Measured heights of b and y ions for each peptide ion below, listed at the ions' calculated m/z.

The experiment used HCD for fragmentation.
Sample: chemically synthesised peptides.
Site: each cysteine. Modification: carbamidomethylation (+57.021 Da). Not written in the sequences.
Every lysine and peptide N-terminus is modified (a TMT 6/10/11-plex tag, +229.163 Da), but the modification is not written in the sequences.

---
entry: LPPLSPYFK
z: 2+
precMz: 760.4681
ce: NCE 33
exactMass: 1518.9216
peaks:
  - {mz: 589.3445, intensity: 10000, label: "y8 2+"}
  - {mz: 343.2543, intensity: 8101, label: "b1"}
  - {mz: 1177.6819, intensity: 4700, label: "y8"}
  - {mz: 783.4603, intensity: 2500, label: "y4"}
  - {mz: 376.2757, intensity: 1100, label: "y1"}
  - {mz: 870.4922, intensity: 1100, label: "y5"}
  - {mz: 1080.6292, intensity: 900, label: "y7"}
  - {mz: 737.4759, intensity: 600, label: "b5"}
  - {mz: 440.3070, intensity: 500, label: "b2"}
  - {mz: 523.3442, intensity: 500, label: "y2"}
  - {mz: 540.8182, intensity: 500, label: "y7 2+"}
  - {mz: 983.5764, intensity: 500, label: "y6"}
  - {mz: 650.4438, intensity: 300, label: "b4"}
  - {mz: 435.7498, intensity: 200, label: "y5 2+"}
  - {mz: 686.4075, intensity: 200, label: "y3"}
  - {mz: 392.2338, intensity: 100, label: "y4 2+"}
  - {mz: 1144.6604, intensity: 100, label: "b8"}

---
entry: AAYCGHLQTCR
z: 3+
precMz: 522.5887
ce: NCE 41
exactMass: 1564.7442
peaks:
  - {mz: 677.3399, intensity: 10000, label: "y5"}
  - {mz: 175.1190, intensity: 9902, label: "y1"}
  - {mz: 752.3599, intensity: 9600, label: "b5"}
  - {mz: 372.2444, intensity: 8198, label: "b2"}
  - {mz: 535.3077, intensity: 6299, label: "b3"}
  - {mz: 695.3384, intensity: 6299, label: "b4"}
  - {mz: 564.2559, intensity: 6201, label: "y4"}
  - {mz: 301.2073, intensity: 3501, label: "b1"}
  - {mz: 445.2130, intensity: 3000, label: "b6 2+"}
  - {mz: 436.1973, intensity: 2600, label: "y3"}
  - {mz: 871.4203, intensity: 2500, label: "y7"}
  - {mz: 814.3988, intensity: 2200, label: "y6"}
  - {mz: 1031.4509, intensity: 1100, label: "y8"}
  - {mz: 335.1496, intensity: 900, label: "y2"}

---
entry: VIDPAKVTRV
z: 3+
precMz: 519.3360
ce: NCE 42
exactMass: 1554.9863
peaks:
  - {mz: 557.3496, intensity: 10000, label: "b3"}
  - {mz: 500.3293, intensity: 6602, label: "y7 2+"}
  - {mz: 329.2386, intensity: 3301, label: "b1"}
  - {mz: 451.8029, intensity: 2600, label: "y6 2+"}
  - {mz: 541.8524, intensity: 1300, label: "b6 2+"}
  - {mz: 999.6512, intensity: 400, label: "y7"}
  - {mz: 375.2350, intensity: 300, label: "y3"}
  - {mz: 591.3865, intensity: 300, label: "b7 2+"}
  - {mz: 614.3848, intensity: 300, label: "y9 2+"}
  - {mz: 641.9104, intensity: 300, label: "b8 2+"}
  - {mz: 725.4395, intensity: 300, label: "b5"}
  - {mz: 274.1874, intensity: 200, label: "y2"}
  - {mz: 474.3035, intensity: 200, label: "y4"}
  - {mz: 557.8427, intensity: 100, label: "y8 2+"}

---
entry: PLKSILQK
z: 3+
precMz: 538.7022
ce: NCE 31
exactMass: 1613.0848
peaks:
  - {mz: 730.5024, intensity: 10000, label: "y4"}
  - {mz: 499.3441, intensity: 5400, label: "b5 2+"}
  - {mz: 617.4184, intensity: 3701, label: "y3"}
  - {mz: 555.8862, intensity: 3000, label: "b6 2+"}
  - {mz: 399.2861, intensity: 2100, label: "b3 2+"}
  - {mz: 504.3343, intensity: 2100, label: "y2"}
  - {mz: 376.2757, intensity: 2000, label: "y1"}
  - {mz: 442.8021, intensity: 1801, label: "b4 2+"}
  - {mz: 619.9155, intensity: 1400, label: "b7 2+"}
  - {mz: 817.5345, intensity: 1200, label: "y5"}
  - {mz: 587.8998, intensity: 1100, label: "y6 2+"}
  - {mz: 644.4418, intensity: 600, label: "y7 2+"}
  - {mz: 440.3070, intensity: 400, label: "b2"}
  - {mz: 1110.7651, intensity: 200, label: "b6"}
  - {mz: 309.2128, intensity: 100, label: "y3 2+"}
  - {mz: 997.6810, intensity: 100, label: "b5"}

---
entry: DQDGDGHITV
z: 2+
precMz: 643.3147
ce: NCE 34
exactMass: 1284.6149
peaks:
  - {mz: 110.0706, intensity: 10000, label: "immonium H"}
  - {mz: 477.7094, intensity: 9199, label: "b7 2+"}
  - {mz: 817.3525, intensity: 7500, label: "b6"}
  - {mz: 588.2827, intensity: 2300, label: "b3"}
  - {mz: 760.3311, intensity: 2100, label: "b5"}
  - {mz: 345.1971, intensity: 1700, label: "b1"}
  - {mz: 954.4114, intensity: 1100, label: "b7"}
  - {mz: 219.1339, intensity: 800, label: "y2"}
  - {mz: 534.2514, intensity: 800, label: "b8 2+"}
  - {mz: 473.2557, intensity: 600, label: "b2"}
  - {mz: 645.3041, intensity: 600, label: "b4"}
  - {mz: 584.7752, intensity: 500, label: "b9 2+"}
  - {mz: 118.0863, intensity: 300, label: "y1"}

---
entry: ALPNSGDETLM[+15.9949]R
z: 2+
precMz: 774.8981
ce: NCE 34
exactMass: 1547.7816
peaks:
  - {mz: 414.2914, intensity: 10000, label: "b2"}
  - {mz: 301.2073, intensity: 7500, label: "b1"}
  - {mz: 884.4675, intensity: 2800, label: "b7"}
  - {mz: 175.1190, intensity: 2000, label: "y1"}
  - {mz: 1135.5048, intensity: 1700, label: "y10"}
  - {mz: 665.3287, intensity: 1200, label: "y5"}
  - {mz: 1013.5101, intensity: 900, label: "b8"}
  - {mz: 1114.5577, intensity: 900, label: "b9"}
  - {mz: 625.3871, intensity: 700, label: "b4"}
  - {mz: 1227.6418, intensity: 500, label: "b10"}
  - {mz: 712.4191, intensity: 400, label: "b5"}
  - {mz: 769.4406, intensity: 400, label: "b6"}
  - {mz: 568.2560, intensity: 300, label: "y10 2+"}
  - {mz: 1248.5889, intensity: 300, label: "y11"}
  - {mz: 511.3441, intensity: 200, label: "b3"}
  - {mz: 624.7981, intensity: 200, label: "y11 2+"}
  - {mz: 1038.4520, intensity: 200, label: "y9"}
  - {mz: 1374.6772, intensity: 200, label: "b11"}
  - {mz: 837.3771, intensity: 100, label: "y7"}
  - {mz: 924.4091, intensity: 100, label: "y8"}

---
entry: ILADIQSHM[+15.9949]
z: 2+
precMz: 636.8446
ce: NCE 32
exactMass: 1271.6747
peaks:
  - {mz: 642.4024, intensity: 10000, label: "b4"}
  - {mz: 883.5450, intensity: 5801, label: "b6"}
  - {mz: 970.5771, intensity: 5400, label: "b7"}
  - {mz: 755.4865, intensity: 3999, label: "b5"}
  - {mz: 303.1122, intensity: 2600, label: "y2"}
  - {mz: 390.1442, intensity: 1700, label: "y3"}
  - {mz: 554.3217, intensity: 1700, label: "b8 2+"}
  - {mz: 343.2543, intensity: 1500, label: "b1"}
  - {mz: 456.3383, intensity: 1100, label: "b2"}
  - {mz: 527.3754, intensity: 1000, label: "b3"}
  - {mz: 166.0532, intensity: 800, label: "y1"}
  - {mz: 631.2868, intensity: 800, label: "y5"}
  - {mz: 930.4349, intensity: 400, label: "y8"}
  - {mz: 518.2028, intensity: 300, label: "y4"}
  - {mz: 817.3509, intensity: 200, label: "y7"}
  - {mz: 1107.6360, intensity: 200, label: "b8"}
  - {mz: 746.3138, intensity: 100, label: "y6"}

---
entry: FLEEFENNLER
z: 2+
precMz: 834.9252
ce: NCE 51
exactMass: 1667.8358
peaks:
  - {mz: 175.1190, intensity: 10000, label: "y1"}
  - {mz: 377.2386, intensity: 8599, label: "b1"}
  - {mz: 619.3653, intensity: 6802, label: "b3"}
  - {mz: 748.4079, intensity: 6001, label: "b4"}
  - {mz: 490.3227, intensity: 4099, label: "b2"}
  - {mz: 895.4763, intensity: 1100, label: "b5"}
  - {mz: 304.1616, intensity: 800, label: "y2"}
  - {mz: 417.2456, intensity: 700, label: "y3"}
  - {mz: 645.3315, intensity: 700, label: "y5"}
  - {mz: 1024.5189, intensity: 600, label: "b6"}
  - {mz: 531.2885, intensity: 400, label: "y4"}
  - {mz: 774.3741, intensity: 200, label: "y6"}
  - {mz: 921.4424, intensity: 200, label: "y7"}
  - {mz: 1050.4851, intensity: 200, label: "y8"}
  - {mz: 323.1694, intensity: 100, label: "y5 2+"}

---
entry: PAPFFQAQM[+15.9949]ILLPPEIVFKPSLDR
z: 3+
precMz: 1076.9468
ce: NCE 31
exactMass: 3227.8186
peaks:
  - {mz: 813.9745, intensity: 10000, label: "y12 2+"}
  - {mz: 1626.9417, intensity: 6048, label: "y12"}
  - {mz: 917.5082, intensity: 1512, label: "b6"}
  - {mz: 1602.8915, intensity: 1395, label: "b12"}
  - {mz: 988.5453, intensity: 1279, label: "b7"}
  - {mz: 1116.6040, intensity: 1163, label: "b8"}
  - {mz: 398.2601, intensity: 1046, label: "b2"}
  - {mz: 1529.8889, intensity: 930, label: "y11"}
  - {mz: 789.4497, intensity: 814, label: "b5"}
  - {mz: 870.5165, intensity: 814, label: "y13 2+"}
  - {mz: 1263.6394, intensity: 814, label: "b9"}
  - {mz: 587.3148, intensity: 698, label: "y5"}
  - {mz: 642.3813, intensity: 698, label: "b4"}
  - {mz: 1489.8075, intensity: 698, label: "b11"}
  - {mz: 175.1190, intensity: 581, label: "y1"}
  - {mz: 1376.7234, intensity: 581, label: "b10"}
  - {mz: 1740.0258, intensity: 581, label: "y13"}
  - {mz: 765.4481, intensity: 349, label: "y11 2+"}
  - {mz: 1091.6411, intensity: 349, label: "y7"}
  - {mz: 1321.7628, intensity: 349, label: "b19 2+"}
  - {mz: 652.4004, intensity: 233, label: "y9 2+"}
  - {mz: 927.0585, intensity: 233, label: "y14 2+"}
  - {mz: 944.5726, intensity: 233, label: "y6"}
  - {mz: 1190.7095, intensity: 233, label: "y8"}
  - {mz: 1303.7936, intensity: 233, label: "y9"}
  - {mz: 1416.2902, intensity: 233, label: "y22 2+"}
  - {mz: 546.3242, intensity: 116, label: "y7 2+"}
  - {mz: 716.9217, intensity: 116, label: "y10 2+"}
  - {mz: 1432.8362, intensity: 116, label: "y10"}
  - {mz: 1527.8607, intensity: 116, label: "b23 2+"}

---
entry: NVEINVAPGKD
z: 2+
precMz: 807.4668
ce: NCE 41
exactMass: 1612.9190
peaks:
  - {mz: 645.3769, intensity: 10000, label: "y4"}
  - {mz: 572.3242, intensity: 7700, label: "b3"}
  - {mz: 799.4511, intensity: 7500, label: "b5"}
  - {mz: 344.2131, intensity: 5801, label: "b1"}
  - {mz: 716.4140, intensity: 3301, label: "y5"}
  - {mz: 443.2816, intensity: 3201, label: "b2"}
  - {mz: 685.4082, intensity: 3000, label: "b4"}
  - {mz: 898.5195, intensity: 2700, label: "b6"}
  - {mz: 969.5566, intensity: 1700, label: "b7"}
  - {mz: 548.3242, intensity: 900, label: "y3"}
  - {mz: 815.4824, intensity: 800, label: "y6"}
  - {mz: 491.3027, intensity: 700, label: "y2"}
  - {mz: 929.5254, intensity: 600, label: "y7"}
  - {mz: 1042.6094, intensity: 500, label: "y8"}

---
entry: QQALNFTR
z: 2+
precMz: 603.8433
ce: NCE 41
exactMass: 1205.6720
peaks:
  - {mz: 557.3245, intensity: 10000, label: "b3"}
  - {mz: 784.4515, intensity: 9302, label: "b5"}
  - {mz: 175.1190, intensity: 6499, label: "y1"}
  - {mz: 486.2874, intensity: 6099, label: "b2"}
  - {mz: 670.4086, intensity: 5298, label: "b4"}
  - {mz: 358.2288, intensity: 3899, label: "b1"}
  - {mz: 849.4577, intensity: 3899, label: "y7"}
  - {mz: 721.3992, intensity: 2100, label: "y6"}
  - {mz: 931.5199, intensity: 1400, label: "b6"}
  - {mz: 276.1666, intensity: 1300, label: "y2"}
  - {mz: 650.3621, intensity: 1200, label: "y5"}

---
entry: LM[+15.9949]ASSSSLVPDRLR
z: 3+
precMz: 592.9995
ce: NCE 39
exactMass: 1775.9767
peaks:
  - {mz: 222.6557, intensity: 10000, label: "y3 2+"}
  - {mz: 656.3839, intensity: 7036, label: "y5"}
  - {mz: 328.6956, intensity: 6479, label: "y5 2+"}
  - {mz: 175.1190, intensity: 5000, label: "y1"}
  - {mz: 444.3041, intensity: 2964, label: "y3"}
  - {mz: 644.3544, intensity: 2593, label: "y12 2+"}
  - {mz: 343.2543, intensity: 2222, label: "b1"}
  - {mz: 909.4549, intensity: 2222, label: "b7"}
  - {mz: 378.2298, intensity: 2037, label: "y6 2+"}
  - {mz: 561.3268, intensity: 1666, label: "b3"}
  - {mz: 288.2030, intensity: 1482, label: "y2"}
  - {mz: 648.3588, intensity: 1296, label: "b4"}
  - {mz: 521.8038, intensity: 1111, label: "y9 2+"}
  - {mz: 565.3198, intensity: 1111, label: "y10 2+"}
  - {mz: 735.3909, intensity: 1111, label: "b5"}
  - {mz: 755.4523, intensity: 1111, label: "y6"}
  - {mz: 434.7718, intensity: 926, label: "y7 2+"}
  - {mz: 478.2878, intensity: 926, label: "y8 2+"}
  - {mz: 490.2897, intensity: 926, label: "b2"}
  - {mz: 1022.5389, intensity: 926, label: "b8"}
  - {mz: 608.8359, intensity: 741, label: "y11 2+"}
  - {mz: 745.3978, intensity: 741, label: "b12 2+"}
  - {mz: 822.4229, intensity: 741, label: "b6"}
  - {mz: 559.3311, intensity: 370, label: "y4"}
  - {mz: 717.8721, intensity: 370, label: "y13 2+"}
  - {mz: 280.1692, intensity: 185, label: "y4 2+"}
  - {mz: 801.9398, intensity: 185, label: "b13 2+"}
  - {mz: 868.5363, intensity: 185, label: "y7"}
  - {mz: 955.5684, intensity: 185, label: "y8"}
  - {mz: 1121.6074, intensity: 185, label: "b9"}